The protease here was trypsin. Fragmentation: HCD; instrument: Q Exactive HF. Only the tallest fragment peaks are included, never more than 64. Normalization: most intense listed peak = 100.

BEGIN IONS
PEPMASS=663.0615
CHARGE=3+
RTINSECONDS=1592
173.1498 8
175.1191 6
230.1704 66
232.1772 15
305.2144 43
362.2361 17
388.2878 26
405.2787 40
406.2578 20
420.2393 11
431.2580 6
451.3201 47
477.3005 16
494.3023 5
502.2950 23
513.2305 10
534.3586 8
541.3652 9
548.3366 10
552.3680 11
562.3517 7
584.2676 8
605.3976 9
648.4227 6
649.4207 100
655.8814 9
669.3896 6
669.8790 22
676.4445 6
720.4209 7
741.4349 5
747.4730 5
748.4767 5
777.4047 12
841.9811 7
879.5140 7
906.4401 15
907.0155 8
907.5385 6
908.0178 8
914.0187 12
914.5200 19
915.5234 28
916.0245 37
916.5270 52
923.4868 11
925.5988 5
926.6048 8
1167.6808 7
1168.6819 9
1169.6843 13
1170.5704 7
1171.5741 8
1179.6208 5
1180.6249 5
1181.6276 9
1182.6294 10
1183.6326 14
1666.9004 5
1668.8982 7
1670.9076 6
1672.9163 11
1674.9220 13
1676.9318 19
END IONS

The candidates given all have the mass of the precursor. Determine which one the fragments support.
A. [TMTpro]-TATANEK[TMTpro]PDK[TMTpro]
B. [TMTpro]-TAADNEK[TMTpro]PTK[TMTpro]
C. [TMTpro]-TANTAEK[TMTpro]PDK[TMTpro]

Choice B, [TMTpro]-TAADNEK[TMTpro]PTK[TMTpro].

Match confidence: very strong
Ion assignments:
- whole tag, 305.21
- b1, 406.26
- y1, 451.32
- b2, 477.30
- y2-H2O, 534.36
- y4 2+, 541.37
- b3, 548.34
- y2, 552.37
- y3, 649.42
- b7 2+, 669.88
- y7 2+, 720.42
- b5, 777.40